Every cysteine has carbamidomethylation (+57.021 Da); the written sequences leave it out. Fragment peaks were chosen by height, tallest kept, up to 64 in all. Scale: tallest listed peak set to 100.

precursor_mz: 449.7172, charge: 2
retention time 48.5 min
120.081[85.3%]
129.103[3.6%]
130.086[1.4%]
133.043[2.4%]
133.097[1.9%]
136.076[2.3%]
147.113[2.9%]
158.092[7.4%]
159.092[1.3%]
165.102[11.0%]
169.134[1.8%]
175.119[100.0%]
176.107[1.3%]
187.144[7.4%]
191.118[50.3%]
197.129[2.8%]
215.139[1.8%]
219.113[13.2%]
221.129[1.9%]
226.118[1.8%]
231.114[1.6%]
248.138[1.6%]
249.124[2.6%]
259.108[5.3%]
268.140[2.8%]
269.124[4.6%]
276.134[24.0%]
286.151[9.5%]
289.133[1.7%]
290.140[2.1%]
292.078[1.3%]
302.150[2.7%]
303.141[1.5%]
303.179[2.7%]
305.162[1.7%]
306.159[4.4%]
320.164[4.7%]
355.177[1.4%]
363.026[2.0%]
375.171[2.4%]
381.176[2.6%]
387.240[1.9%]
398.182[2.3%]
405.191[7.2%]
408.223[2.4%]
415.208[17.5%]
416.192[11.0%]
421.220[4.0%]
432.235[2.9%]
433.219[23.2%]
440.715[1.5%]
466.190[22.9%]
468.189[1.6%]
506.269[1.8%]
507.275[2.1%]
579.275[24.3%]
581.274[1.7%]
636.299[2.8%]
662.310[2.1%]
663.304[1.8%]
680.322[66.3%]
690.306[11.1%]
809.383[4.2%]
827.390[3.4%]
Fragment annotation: 120.081 Imm-F, 133.043 Imm-C(cam), 158.092 y_1-NH3, 175.119 y_1, 187.144 internal TL-CO, 191.118 a_2, 197.129 internal TL-H2O, 215.139 internal TL, 219.113 b_2, 221.129 internal FT-CO, 231.114 internal FT-H2O, 249.124 internal FT, 289.133 y_2-NH3, 290.140 y_4++, 292.078 internal CM, 302.150 b_3-H2O, 306.159 y_2, 320.164 b_3, 375.171 internal TLC, 405.191 y_6-H2O++, 440.715 p-H2O++, 466.190 y_3, 579.275 y_4, 662.310 y_5-H2O, 680.322 y_5, 809.383 y_6-H2O, 827.390 y_6
Putative IDs:
1. AFTLCMR, 99%
Modifications: only the fixed ones
Theoretical neutral mass: 897.4201 Da
Explained intensity: 71%
Cleavages seen: 6 of 6
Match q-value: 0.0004
Observed mass: 897.420 Da
Stretches of unproven order: none

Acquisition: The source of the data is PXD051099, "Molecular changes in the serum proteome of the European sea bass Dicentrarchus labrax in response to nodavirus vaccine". The sample material stems from Dicentrarchus labrax. The sample was digested using trypsin. Instrument used: Orbitrap Exploris 480.